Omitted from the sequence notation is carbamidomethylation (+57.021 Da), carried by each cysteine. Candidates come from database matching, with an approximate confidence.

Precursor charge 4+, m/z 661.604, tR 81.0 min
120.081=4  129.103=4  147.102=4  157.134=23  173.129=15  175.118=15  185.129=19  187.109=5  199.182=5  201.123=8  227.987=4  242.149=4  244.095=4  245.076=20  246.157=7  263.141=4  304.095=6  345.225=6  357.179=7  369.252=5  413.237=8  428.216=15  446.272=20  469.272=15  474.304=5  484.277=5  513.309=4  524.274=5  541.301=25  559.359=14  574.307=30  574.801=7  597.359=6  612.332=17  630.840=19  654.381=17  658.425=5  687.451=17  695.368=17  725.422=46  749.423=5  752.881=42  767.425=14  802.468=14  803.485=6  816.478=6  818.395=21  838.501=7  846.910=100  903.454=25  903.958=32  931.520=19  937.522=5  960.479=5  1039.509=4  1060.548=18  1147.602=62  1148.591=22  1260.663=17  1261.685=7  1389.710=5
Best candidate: ALQDIIAILGMDELSEEDKLTVAR
Match confidence: 0.99
Modified residues: none; Share of listed intensity explained: 81%; Bond coverage: 21 of 23; Source protein: ATP synthase subunit beta (atpD, Q57B88); Protein's organism: Brucella abortus; Order taken from the database: A1-L2, Q3-D4
What each peak is: y1 +R at 175.118; y2 +A at 246.157; y3 +V at 345.225; y4 +T at 446.272; y5 +L at 559.359; y6 +K at 687.451; y7 +D at 802.468; y8 +E at 931.520; y9 +E at 1060.548; y10 +S at 1147.602; y10^2 at 574.307; y11 +L at 1260.663; y11^2 at 630.840; y12 +E at 1389.710; y12^2 at 695.368; y13^2 +D at 752.881; y14^2 +M at 818.395; y15^2 +G at 846.910; y16^2 +L at 903.454; b2 +AL at 185.129; b4 +QD at 428.216; b5 +I at 541.301; b6 +I at 654.381; b7 +A at 725.422; b8 +I at 838.501; b5-17 at 524.274; a2 at 157.134; internal LS-28 at 173.129; internal LS at 201.123; internal LQ at 242.149; internal QD at 244.095; internal DE at 245.076; internal GMD at 304.095; internal LQD at 357.179; internal DIIA at 413.237; y16^2+i at 903.958

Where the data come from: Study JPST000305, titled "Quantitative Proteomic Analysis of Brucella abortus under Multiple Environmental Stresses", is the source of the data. Origin (species): Brucella abortus. Conditions of this sample: strain: 104-M; material: cells. For digestion, trypsin was used. Spectra were acquired on Q Exactive.